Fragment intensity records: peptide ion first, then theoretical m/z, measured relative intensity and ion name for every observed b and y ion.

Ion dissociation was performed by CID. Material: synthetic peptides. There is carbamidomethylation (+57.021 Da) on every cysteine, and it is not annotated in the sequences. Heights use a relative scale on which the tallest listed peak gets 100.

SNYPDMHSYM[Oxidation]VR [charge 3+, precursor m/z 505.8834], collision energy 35
175.119	1 (y1),
202.082	17 (b2),
211.115	1 (y3++),
274.187	1 (y2),
336.163	1 (y5++),
365.146	12 (b3),
404.692	3 (y6++),
421.223	2 (y3),
423.166	1 (b7++),
462.198	1 (b4),
466.682	1 (b8++),
470.212	24 (y7++),
527.726	8 (y8++),
548.214	1 (b9++),
576.252	70 (y9++),
584.286	1 (y4),
657.784	100 (y10++),
671.266	2 (b11++),
671.318	2 (y5),
708.266	1 (b6),
714.805	3 (y11++),
808.377	1 (y6),
845.325	1 (b7)

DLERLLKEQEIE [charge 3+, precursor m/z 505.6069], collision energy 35
148.060	4 (y1),
229.118	1 (b2),
261.145	3 (y2),
314.177	1 (b5++),
358.161	1 (b3),
370.719	2 (b6++),
388.195	1 (y6++),
390.187	1 (y3),
434.766	1 (b7++),
444.737	1 (y7++),
499.287	1 (b8++),
501.279	1 (y8++),
514.262	1 (b4),
518.246	1 (y4),
563.317	2 (b9++),
579.330	1 (y9++),
627.838	23 (b10++),
643.851	9 (y10++),
647.288	1 (y5),
684.380	100 (b11++),
700.393	1 (y11++),
740.430	15 (b6),
775.383	1 (y6),
868.525	1 (b7),
888.467	1 (y7),
1001.551	1 (y8),
1125.626	1 (b9)

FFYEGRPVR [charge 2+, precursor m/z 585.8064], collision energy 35
175.119	32 (y1),
264.174	1 (y4++),
274.187	4 (y2),
292.685	100 (y5++),
295.144	46 (b2),
357.206	14 (y6++),
371.240	84 (y3),
400.690	5 (b6++),
438.738	76 (y7++),
449.216	3 (b7++),
458.207	26 (b3),
512.272	54 (y8++),
527.341	13 (y4),
644.271	1 (b5),
713.405	20 (y6),
800.373	62 (b6),
876.469	27 (y7),
897.425	3 (b7),
996.494	95 (b8),
1023.537	5 (y8)

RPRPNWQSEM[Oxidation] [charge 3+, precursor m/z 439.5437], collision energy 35
127.584	1 (b2++),
166.053	11 (y1),
205.635	1 (b3++),
254.161	1 (b2),
295.096	1 (y2),
311.183	1 (b5++),
382.128	2 (y3),
404.222	1 (b6++),
468.252	10 (b7++),
510.186	1 (y4),
511.768	6 (b8++),
532.235	1 (y8++),
576.289	100 (b9++),
580.761	1 (y9++),
621.358	1 (b5),
696.266	1 (y5),
807.437	1 (b6),
810.309	1 (y6)

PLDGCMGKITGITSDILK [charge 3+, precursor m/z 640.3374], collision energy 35
187.144	1 (y3++),
211.144	4 (b2),
260.197	2 (y2),
288.174	1 (y5++),
326.171	6 (b3),
373.281	4 (y3),
383.193	3 (b4),
395.239	2 (y7++),
430.194	2 (b8++),
474.274	3 (y9++),
486.736	10 (b9++),
488.308	2 (y4),
530.816	3 (y10++),
537.260	11 (b10++),
543.223	6 (b5),
565.770	5 (b11++),
575.340	8 (y5),
594.864	4 (y11++),
622.312	33 (b12++),
623.374	15 (y12++),
674.264	8 (b6),
676.388	22 (y6),
688.895	5 (y13++),
716.352	4 (b14++),
731.285	4 (b7),
768.910	5 (y14++),
773.866	14 (b15++),
789.472	10 (y7),
797.421	20 (y15++),
830.408	7 (b16++),
846.493	35 (y8),
854.934	100 (y16++),
859.380	12 (b8),
886.950	3 (b17++),
911.476	26 (y17++),
947.541	23 (y9),
972.464	4 (b9),
1060.625	5 (y10),
1073.512	1 (b10),
1130.533	1 (b11),
1188.720	1 (y11),
1243.617	1 (b12),
1245.741	1 (y12),
1376.782	1 (y13),
1659.808	1 (b16)

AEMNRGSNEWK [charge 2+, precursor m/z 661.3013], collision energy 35
201.087	1 (b2),
330.150	1 (b6++),
332.127	2 (b3),
332.158	2 (y5++),
333.192	39 (y2),
360.669	1 (y6++),
446.170	1 (b4),
462.235	2 (y3),
495.209	3 (b9++),
495.741	3 (y8++),
561.261	49 (y9++),
576.278	5 (y4),
588.249	7 (b10++),
602.271	10 (b5),
625.783	8 (y10++),
720.331	8 (y6),
746.325	4 (b7),
860.368	14 (b8),
876.432	3 (y7),
989.411	100 (b9),
990.475	33 (y8),
1121.516	2 (y9),
1175.490	28 (b10)

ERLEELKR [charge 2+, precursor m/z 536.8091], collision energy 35
175.119	17 (y1),
273.174	1 (y4++),
286.151	4 (b2),
303.214	2 (y2),
329.164	1 (b5++),
337.695	1 (y5++),
394.237	1 (y6++),
399.235	2 (b3),
416.298	14 (y3),
449.753	1 (b7++),
472.288	49 (y7++),
528.278	100 (b4),
545.341	8 (y4),
657.320	14 (b5),
674.383	4 (y5),
770.404	6 (b6),
787.467	13 (y6),
898.499	45 (b7),
943.568	1 (y7)

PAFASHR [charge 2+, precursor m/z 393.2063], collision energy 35
169.097	39 (b2),
175.119	12 (y1),
306.150	1 (b6++),
309.161	12 (y5++),
312.178	5 (y2),
316.166	21 (b3),
344.680	15 (y6++),
387.203	10 (b4),
399.210	20 (y3),
470.247	37 (y4),
474.235	2 (b5),
611.294	8 (b6),
617.315	100 (y5),
688.353	21 (y6)

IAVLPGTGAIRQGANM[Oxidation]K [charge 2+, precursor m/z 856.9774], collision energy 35
284.197	14 (b3),
294.148	1 (y2),
397.281	6 (b4),
408.191	2 (y3),
467.250	1 (y8++),
479.228	2 (y4),
494.334	1 (b5),
525.327	1 (b11++),
531.280	1 (y10++),
536.250	2 (y5),
551.355	2 (b6),
581.803	1 (y11++),
589.356	1 (b12++),
610.314	2 (y12++),
617.867	9 (b13++),
652.403	2 (b7),
653.385	1 (b14++),
658.841	100 (y13++),
664.308	3 (y6),
709.424	2 (b8),
710.407	2 (b15++),
715.383	31 (y14++),
764.917	16 (y15++),
780.461	4 (b9),
783.925	6 (b16++),
800.435	5 (y16++),
820.409	13 (y7),
893.545	3 (b10),
933.493	6 (y8),
1004.531	4 (y9),
1049.647	6 (b11),
1061.552	13 (y10),
1162.600	4 (y11),
1177.705	4 (b12),
1219.621	8 (y12),
1234.727	3 (b13),
1305.764	5 (b14),
1316.674	97 (y13),
1419.807	5 (b15),
1429.758	4 (y14),
1528.826	1 (y15),
1566.842	1 (b16),
1599.864	1 (y16)